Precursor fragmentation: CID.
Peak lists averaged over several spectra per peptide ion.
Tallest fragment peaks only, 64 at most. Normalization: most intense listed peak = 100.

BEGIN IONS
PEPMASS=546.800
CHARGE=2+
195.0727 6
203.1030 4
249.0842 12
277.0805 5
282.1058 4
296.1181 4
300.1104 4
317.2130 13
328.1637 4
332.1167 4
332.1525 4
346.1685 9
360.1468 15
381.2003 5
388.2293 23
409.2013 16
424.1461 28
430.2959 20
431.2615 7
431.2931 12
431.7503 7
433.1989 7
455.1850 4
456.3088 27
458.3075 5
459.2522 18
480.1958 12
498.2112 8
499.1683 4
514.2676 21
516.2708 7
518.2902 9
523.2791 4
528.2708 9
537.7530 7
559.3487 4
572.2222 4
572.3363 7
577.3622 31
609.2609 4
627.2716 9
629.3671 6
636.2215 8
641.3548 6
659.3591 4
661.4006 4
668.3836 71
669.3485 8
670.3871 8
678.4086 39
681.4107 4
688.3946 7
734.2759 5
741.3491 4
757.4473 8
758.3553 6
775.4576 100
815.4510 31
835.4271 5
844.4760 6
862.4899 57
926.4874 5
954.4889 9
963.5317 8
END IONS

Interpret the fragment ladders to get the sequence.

Neutral mass 1091.585 Da (precursor m/z 546.800, 2+).

y series | from C-terminus | start H2O + H+ (19.018):
y ion 317.2130: +298.1952 = a stretch that the mass alone does not identify
y ion 430.2959: +113.0829 = L/I
y ion 577.3622: +147.0663 = F
y ion 678.4086: +101.0464 = T
y ion 775.4576: +97.0490 = P
y ion 862.4899: +87.0323 = S
y ion 963.5317: +101.0418 = T
Last y -> MH+ (whole peptide): 129.06 = E

Result: ETSPTFL[gap 298.1952], incomplete where a mass is shown. Each L may be isoleucine.

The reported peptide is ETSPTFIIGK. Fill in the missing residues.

298.1952 = IGK (calculated 298.200)
Its calculated mass is 1091.586 Da, and the precursor gives 1091.585.

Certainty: confident
Fragment matches: y3+ at 317.21; int. PTF-H2O at 328.16; int. PTF at 346.17; y7++ at 388.23; y4+ at 430.30; int. FIIG at 431.26; y4+ M+1 at 431.29; y8++ at 431.75; int. SPTF at 433.20; int. PTFI at 459.25; b5-H2O+ at 498.21; int. PTFII at 572.34; y5+ at 577.36; y6+ at 678.41; y7-H2O+ at 757.45; b7-H2O+ at 758.36; y7+ at 775.46; y8-H2O+ at 844.48; y8+ at 862.49; y9+ at 963.53